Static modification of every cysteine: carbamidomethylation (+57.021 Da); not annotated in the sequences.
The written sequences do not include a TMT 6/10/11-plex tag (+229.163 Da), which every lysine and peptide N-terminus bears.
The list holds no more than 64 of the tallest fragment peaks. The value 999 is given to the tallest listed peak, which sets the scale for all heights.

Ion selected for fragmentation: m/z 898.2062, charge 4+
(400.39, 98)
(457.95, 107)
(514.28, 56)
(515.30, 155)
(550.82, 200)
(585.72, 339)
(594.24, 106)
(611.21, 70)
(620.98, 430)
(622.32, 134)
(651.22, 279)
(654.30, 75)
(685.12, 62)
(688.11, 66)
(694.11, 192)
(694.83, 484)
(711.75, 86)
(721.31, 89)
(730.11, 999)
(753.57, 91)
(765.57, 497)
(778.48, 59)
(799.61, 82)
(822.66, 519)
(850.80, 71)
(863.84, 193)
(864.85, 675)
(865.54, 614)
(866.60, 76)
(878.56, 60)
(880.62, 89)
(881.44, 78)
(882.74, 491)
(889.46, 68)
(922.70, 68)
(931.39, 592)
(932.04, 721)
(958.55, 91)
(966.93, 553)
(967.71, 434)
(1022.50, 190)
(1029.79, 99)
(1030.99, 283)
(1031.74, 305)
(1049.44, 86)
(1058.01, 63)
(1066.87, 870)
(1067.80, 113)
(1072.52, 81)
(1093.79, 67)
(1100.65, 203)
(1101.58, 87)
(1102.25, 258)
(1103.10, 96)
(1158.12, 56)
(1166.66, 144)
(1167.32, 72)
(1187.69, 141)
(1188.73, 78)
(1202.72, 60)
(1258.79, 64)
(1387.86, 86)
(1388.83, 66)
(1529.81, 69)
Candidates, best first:
- GFGYVEFASAEAAQAAM[Oxidation]NAASGSEIDGRPIK, 99%
Elemental formula: C151[13C]8H247N39[15N]2O51S; Explained intensity: 55%; Cleavages seen: 16 of 30; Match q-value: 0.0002; Protein: Nucleolin S homeolog (PAPYR_8034, A0ABQ8UBH7); Measured neutral mass: 3588.796 Da
Peak annotations:
(400.39, 98) "y_5++"
(457.95, 107) "y_6++"
(514.28, 56) "y_7++"
(515.30, 155) "b_7++"
(550.82, 200) "b_8++"
(585.72, 339) "?"
(594.24, 106) "?"
(611.21, 70) "?"
(620.98, 430) "?"
(622.32, 134) "y_9++"
(651.22, 279) "y_10++"
(654.30, 75) "b_4"
(685.12, 62) "?"
(688.11, 66) "?"
(694.11, 192) "?"
(694.83, 484) "?"
(711.75, 86) "y_19+++"
(721.31, 89) "?"
(730.11, 999) "y_12++ or b_12++"
(753.57, 91) "b_5"
(765.57, 497) "y_13++ or b_13++"
(778.48, 59) "?"
(799.61, 82) "y_5"
(822.66, 519) "y_14++"
(850.80, 71) "?"
(863.84, 193) "?"
(864.85, 675) "b_15++"
(865.54, 614) "?"
(866.60, 76) "?"
(878.56, 60) "?"
(880.62, 89) "?"
(881.44, 78) "?"
(882.74, 491) "?"
(889.46, 68) "?"
(922.70, 68) "y_16-H2O++"
(931.39, 592) "y_16++"
(932.04, 721) "?"
(958.55, 91) "?"
(966.93, 553) "y_17++"
(967.71, 434) "?"
(1022.50, 190) "?"
(1029.79, 99) "?"
(1030.99, 283) "y_18++ or b_18++"
(1031.74, 305) "?"
(1049.44, 86) "?"
(1058.01, 63) "?"
(1066.87, 870) "y_19++ or b_19++"
(1067.80, 113) "?"
(1072.52, 81) "?"
(1093.79, 67) "?"
(1100.65, 203) "b_8"
(1101.58, 87) "b_8 M+1"
(1102.25, 258) "y_20++ or b_20++"
(1103.10, 96) "?"
(1158.12, 56) "?"
(1166.66, 144) "y_21++"
(1167.32, 72) "?"
(1187.69, 141) "b_9"
(1188.73, 78) "b_9 M+1"
(1202.72, 60) "?"
(1258.79, 64) "b_10"
(1387.86, 86) "y_11"
(1388.83, 66) "y_11 M+1"
(1529.81, 69) "?"

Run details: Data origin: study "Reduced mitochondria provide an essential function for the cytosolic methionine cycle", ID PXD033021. The biological source of the sample is Paratrimastix pyriformis. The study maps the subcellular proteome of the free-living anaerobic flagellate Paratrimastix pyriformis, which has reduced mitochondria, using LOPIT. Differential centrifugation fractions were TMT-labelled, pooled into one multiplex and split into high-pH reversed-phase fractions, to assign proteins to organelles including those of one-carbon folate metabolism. Experimental condition: material: cells; tmt channels: differential centrifugation subcellular fractions (LOPIT). Proteins were digested with trypsin. MS2 spectra: CID, acquired on Orbitrap Fusion. Fragments were measured at unit resolution, so match them within 0.5 m/z.